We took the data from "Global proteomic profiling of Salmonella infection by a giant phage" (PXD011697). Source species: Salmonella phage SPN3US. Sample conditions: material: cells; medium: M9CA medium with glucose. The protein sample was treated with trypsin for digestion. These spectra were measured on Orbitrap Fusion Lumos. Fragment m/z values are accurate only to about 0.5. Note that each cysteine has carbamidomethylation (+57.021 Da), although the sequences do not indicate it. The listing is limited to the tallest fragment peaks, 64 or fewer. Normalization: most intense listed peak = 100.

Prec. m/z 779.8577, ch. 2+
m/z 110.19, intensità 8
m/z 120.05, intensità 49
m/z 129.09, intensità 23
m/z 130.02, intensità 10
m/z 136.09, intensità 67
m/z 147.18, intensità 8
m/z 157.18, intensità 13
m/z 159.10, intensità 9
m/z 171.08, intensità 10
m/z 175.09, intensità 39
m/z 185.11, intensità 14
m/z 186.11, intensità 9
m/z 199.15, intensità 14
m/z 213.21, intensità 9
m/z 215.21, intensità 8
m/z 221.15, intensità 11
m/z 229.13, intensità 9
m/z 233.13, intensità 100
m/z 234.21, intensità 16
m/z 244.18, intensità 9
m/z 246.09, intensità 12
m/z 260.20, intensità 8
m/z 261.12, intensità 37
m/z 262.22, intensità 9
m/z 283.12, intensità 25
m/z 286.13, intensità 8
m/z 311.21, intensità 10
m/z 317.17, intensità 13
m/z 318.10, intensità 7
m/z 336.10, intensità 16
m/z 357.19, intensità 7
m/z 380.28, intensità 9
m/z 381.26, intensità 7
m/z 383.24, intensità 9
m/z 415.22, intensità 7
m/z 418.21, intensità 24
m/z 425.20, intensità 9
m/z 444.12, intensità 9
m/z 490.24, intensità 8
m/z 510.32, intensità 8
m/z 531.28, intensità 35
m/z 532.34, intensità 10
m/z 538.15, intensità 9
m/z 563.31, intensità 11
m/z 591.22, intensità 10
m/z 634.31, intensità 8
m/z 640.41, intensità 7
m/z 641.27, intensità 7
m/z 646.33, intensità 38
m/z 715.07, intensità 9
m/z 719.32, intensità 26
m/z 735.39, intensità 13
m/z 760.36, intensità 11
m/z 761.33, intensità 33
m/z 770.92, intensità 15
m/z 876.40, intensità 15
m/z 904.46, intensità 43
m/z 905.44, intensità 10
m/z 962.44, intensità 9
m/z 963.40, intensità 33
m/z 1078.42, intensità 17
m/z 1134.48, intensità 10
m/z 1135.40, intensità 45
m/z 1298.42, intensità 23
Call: IFYGDSDN[Deamidated]DITAAR
How sure: 99%
Runners-up: n/a
Modifications: deamidation on N8
Molecular formula: C67H99N17O26
Intensity explained: 55%
Cleavages seen: 12 of 13
Measured neutral mass: 1557.701 Da
Explained peaks:
m/z 110.19, intensità 8 unknown
m/z 120.05, intensità 49 imm F
m/z 129.09, intensità 23 unknown
m/z 130.02, intensità 10 unknown
m/z 136.09, intensità 67 imm Y
m/z 147.18, intensità 8 unknown
m/z 157.18, intensità 13 unknown
m/z 159.10, intensità 9 unknown
m/z 171.08, intensità 10 unknown
m/z 175.09, intensità 39 y1
m/z 185.11, intensità 14 unknown
m/z 186.11, intensità 9 unknown
m/z 199.15, intensità 14 unknown
m/z 213.21, intensità 9 unknown
m/z 215.21, intensità 8 unknown
m/z 221.15, intensità 11 unknown
m/z 229.13, intensità 9 y2-NH3
m/z 233.13, intensità 100 a2
m/z 234.21, intensità 16 unknown
m/z 244.18, intensità 9 unknown
m/z 246.09, intensità 12 y2
m/z 260.20, intensità 8 unknown
m/z 261.12, intensità 37 b2
m/z 262.22, intensità 9 unknown
m/z 283.12, intensità 25 unknown
m/z 286.13, intensità 8 unknown
m/z 311.21, intensità 10 unknown
m/z 317.17, intensità 13 y3
m/z 318.10, intensità 7 unknown
m/z 336.10, intensità 16 unknown
m/z 357.19, intensità 7 unknown
m/z 380.28, intensità 9 unknown
m/z 381.26, intensità 7 unknown
m/z 383.24, intensità 9 unknown
m/z 415.22, intensità 7 unknown
m/z 418.21, intensità 24 y4
m/z 425.20, intensità 9 unknown
m/z 444.12, intensità 9 unknown
m/z 490.24, intensità 8 unknown
m/z 510.32, intensità 8 unknown
m/z 531.28, intensità 35 y5
m/z 532.34, intensità 10 y5 isotope
m/z 538.15, intensità 9 unknown
m/z 563.31, intensità 11 unknown
m/z 591.22, intensità 10 unknown
m/z 634.31, intensità 8 unknown
m/z 640.41, intensità 7 unknown
m/z 641.27, intensità 7 unknown
m/z 646.33, intensità 38 y6
m/z 715.07, intensità 9 unknown
m/z 719.32, intensità 26 unknown
m/z 735.39, intensità 13 unknown
m/z 760.36, intensità 11 unknown
m/z 761.33, intensità 33 y7
m/z 770.92, intensità 15 precursor-H2O^2+
m/z 876.40, intensità 15 y8
m/z 904.46, intensità 43 unknown
m/z 905.44, intensità 10 unknown
m/z 962.44, intensità 9 unknown
m/z 963.40, intensità 33 y9
m/z 1078.42, intensità 17 y10
m/z 1134.48, intensità 10 unknown
m/z 1135.40, intensità 45 y11
m/z 1298.42, intensità 23 y12